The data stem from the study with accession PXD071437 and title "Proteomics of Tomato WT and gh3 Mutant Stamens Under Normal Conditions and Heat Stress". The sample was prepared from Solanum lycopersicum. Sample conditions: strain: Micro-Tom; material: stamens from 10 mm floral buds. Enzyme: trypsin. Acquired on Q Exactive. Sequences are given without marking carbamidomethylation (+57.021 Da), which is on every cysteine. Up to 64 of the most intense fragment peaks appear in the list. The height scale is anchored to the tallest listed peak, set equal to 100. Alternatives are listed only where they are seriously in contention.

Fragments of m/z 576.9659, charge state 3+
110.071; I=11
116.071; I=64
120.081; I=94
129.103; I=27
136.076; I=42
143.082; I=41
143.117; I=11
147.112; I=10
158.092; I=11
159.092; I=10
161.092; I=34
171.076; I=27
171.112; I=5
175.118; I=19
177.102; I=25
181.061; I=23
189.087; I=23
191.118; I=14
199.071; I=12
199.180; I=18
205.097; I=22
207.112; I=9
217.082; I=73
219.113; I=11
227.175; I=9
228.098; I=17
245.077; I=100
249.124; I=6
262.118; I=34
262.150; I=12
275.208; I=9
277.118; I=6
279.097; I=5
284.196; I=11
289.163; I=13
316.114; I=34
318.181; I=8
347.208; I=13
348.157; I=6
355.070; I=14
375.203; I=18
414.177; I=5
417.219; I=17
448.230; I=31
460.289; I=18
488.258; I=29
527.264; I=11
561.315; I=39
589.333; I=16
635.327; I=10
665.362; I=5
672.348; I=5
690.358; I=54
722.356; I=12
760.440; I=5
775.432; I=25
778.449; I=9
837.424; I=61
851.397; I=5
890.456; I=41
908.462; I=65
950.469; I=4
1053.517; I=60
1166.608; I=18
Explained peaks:
147.11  y(1) +K
275.21  y(2) +K
460.29  y(4) +NA
589.33  y(5) +E
775.43  y(7) +SV
890.46  y(8) +D
1053.52  y(9) +Y
527.26  y(9)++
1166.61  y(10) +I
189.09  b(2) +ST
129.10  y(1)-H2O
171.08  b(2)-H2O
228.10  b(3)-H2O
161.09  a(2)
262.12  int(GFG)
284.20  int(GLI)
318.18  int(FGL)
375.20  int(GFGL)
120.08  immonium F
136.08  immonium Y
Likeliest peptide: STGFGLIYDSVENAKK
Conf.: firm
Competing matches: n/a
Elemental formula: C77H121N19O26 | Mass error: +1.6 ppm | Backbone bonds with an ion: 9 of 15 | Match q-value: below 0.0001 | Residues whose order the peaks leave open: S1-T2, G3-L6, S10-V11, N13-A14